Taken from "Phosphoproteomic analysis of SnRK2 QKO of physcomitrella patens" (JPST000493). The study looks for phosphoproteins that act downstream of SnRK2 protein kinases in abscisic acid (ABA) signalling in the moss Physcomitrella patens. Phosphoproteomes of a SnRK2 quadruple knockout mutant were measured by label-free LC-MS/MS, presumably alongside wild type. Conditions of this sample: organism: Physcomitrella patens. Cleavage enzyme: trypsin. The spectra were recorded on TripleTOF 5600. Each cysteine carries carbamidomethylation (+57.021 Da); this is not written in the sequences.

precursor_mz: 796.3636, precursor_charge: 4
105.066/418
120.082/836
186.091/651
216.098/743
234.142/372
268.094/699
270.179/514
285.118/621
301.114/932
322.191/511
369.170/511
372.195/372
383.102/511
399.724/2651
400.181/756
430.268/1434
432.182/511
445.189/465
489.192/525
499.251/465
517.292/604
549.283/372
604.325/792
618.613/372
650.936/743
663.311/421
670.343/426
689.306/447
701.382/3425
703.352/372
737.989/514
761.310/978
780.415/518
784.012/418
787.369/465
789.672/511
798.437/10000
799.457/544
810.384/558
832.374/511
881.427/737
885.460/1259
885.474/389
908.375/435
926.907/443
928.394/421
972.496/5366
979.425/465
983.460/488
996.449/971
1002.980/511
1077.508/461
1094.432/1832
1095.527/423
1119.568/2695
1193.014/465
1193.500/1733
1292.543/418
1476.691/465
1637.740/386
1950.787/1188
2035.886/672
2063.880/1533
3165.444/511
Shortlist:
1) SQS(+79.97)FGGGGGGATVHSHAFNNLFSSPPSSPVSK (confidence 75%)
2) SQSFGGGGGGATVHS(+79.97)HAFNNLFSSPPSSPVSK (confidence 5%)
3) S(+79.97)QSFGGGGGGATVHSHAFNNLFSSPPSSPVSK (confidence 5%)
The peaks do not settle the modification site.
Measured neutral mass: 3181.425 Da
Fragment ions (top candidate):
120.082  immonium F
216.098  b2
234.142  y2
285.118  b3-H3PO4
383.102  b3
399.724  y8²⁺
430.268  y4
432.182  b4-H3PO4
517.292  y5
604.325  y6
650.936  b20³⁺
701.382  y7
780.415  y8-H2O
798.437  y8
885.474  y9
926.907  b20-H3PO4²⁺
972.496  y10
983.460  b21-H3PO4²⁺
1119.568  y11
1193.014  b24²⁺
1950.787  b20
2035.886  a21
2063.880  b21